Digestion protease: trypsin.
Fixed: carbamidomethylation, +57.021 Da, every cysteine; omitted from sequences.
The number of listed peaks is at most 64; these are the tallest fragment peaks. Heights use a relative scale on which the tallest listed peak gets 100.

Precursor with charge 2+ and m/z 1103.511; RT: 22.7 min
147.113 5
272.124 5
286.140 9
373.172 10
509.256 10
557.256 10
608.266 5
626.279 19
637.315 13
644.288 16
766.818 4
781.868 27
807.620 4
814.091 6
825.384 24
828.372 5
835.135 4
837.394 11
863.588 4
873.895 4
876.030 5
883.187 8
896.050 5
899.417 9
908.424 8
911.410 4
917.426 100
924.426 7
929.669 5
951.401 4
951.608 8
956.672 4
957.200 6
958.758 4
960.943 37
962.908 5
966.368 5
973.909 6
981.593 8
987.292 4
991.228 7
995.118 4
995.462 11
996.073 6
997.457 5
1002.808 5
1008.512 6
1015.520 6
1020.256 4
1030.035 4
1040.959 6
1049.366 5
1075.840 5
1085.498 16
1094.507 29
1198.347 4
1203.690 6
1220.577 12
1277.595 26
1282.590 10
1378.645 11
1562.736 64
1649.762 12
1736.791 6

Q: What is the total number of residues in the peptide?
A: Residue count: 25.

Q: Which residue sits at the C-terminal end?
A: Lysine, i.e. K.

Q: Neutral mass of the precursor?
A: Computed: 2205.007 Da. Method: (m/z − 1.00728) × 2.

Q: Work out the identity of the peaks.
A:
147.11 → y1 +K
509.26 → y5
637.32 → y7 +GA
837.39 → y9 +AQ[Deamidated]
924.43 → y10 +S
995.46 → y11 +A
1220.58 → y14 +PGA
1277.60 → y15 +G
1378.65 → y16 +T
1562.74 → y18 +PS
781.87 → y18++
1649.76 → y19 +S
825.38 → y19++
1736.79 → y20 +S
917.43 → y21++ +P
960.94 → y22++ +S
286.14 → b3 +GEV
373.17 → b4 +S
557.26 → b6 +PS
644.29 → b7 +S
828.37 → b9 +PS
1282.59 → b15
908.42 → y21-H2O++
626.28 → b7-H2O
911.41 → b10-H2O
1094.51 → p-H2O++
272.12 → int. SPS

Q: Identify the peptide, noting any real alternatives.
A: GEVSPSSPSTGPGAASAQ[Deamidated]GASSTSK (confident)

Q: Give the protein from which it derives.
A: Acetyl-CoA carboxylase ACC1 (ACC1, S8FE00), residues 1533 to 1557.